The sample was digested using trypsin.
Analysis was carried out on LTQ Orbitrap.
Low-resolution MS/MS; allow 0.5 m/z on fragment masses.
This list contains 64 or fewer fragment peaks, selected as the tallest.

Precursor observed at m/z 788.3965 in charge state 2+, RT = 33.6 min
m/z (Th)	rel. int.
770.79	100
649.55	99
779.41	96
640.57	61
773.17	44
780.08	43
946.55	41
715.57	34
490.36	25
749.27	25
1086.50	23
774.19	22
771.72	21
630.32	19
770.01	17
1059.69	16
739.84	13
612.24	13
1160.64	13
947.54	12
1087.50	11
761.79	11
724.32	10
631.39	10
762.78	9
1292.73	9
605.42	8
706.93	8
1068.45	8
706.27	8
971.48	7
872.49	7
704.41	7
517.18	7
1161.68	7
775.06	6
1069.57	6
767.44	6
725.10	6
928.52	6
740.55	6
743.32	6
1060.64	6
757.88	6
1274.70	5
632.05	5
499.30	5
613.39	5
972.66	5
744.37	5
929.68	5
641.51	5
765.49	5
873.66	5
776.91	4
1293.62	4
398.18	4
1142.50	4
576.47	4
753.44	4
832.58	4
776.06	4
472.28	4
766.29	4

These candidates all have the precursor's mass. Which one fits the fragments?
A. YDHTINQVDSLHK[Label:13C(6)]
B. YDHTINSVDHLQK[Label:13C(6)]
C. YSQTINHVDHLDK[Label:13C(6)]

Answer: A
Matched b and y ions by option: 15 for A, 9 for B and 2 for C.

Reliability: 99%
Fragment assignments:
m/z 490.36: y4
m/z 605.42: y5
m/z 704.41: y6
m/z 832.58: y7
m/z 946.55: y8
m/z 1059.69: y9
m/z 1160.64: y10
m/z 649.55: y11++
m/z 706.93: y12++
m/z 517.18: b4
m/z 630.32: b5
m/z 744.37: b6
m/z 872.49: b7
m/z 971.48: b8
m/z 1086.50: b9
m/z 472.28: y4-H2O
m/z 928.52: y8-H2O
m/z 640.57: y11-H2O++
m/z 398.18: b3-H2O
m/z 499.30: b4-H2O
m/z 612.24: b5-H2O
m/z 1068.45: b9-H2O
m/z 779.41: parent-H2O++
m/z 613.39: b5-H2O isotope
m/z 631.39: b5 isotope
m/z 873.66: b7 isotope
m/z 947.54: y8 isotope
m/z 972.66: b8 isotope
m/z 1060.64: y9 isotope
m/z 1087.50: b9 isotope
m/z 1161.68: y10 isotope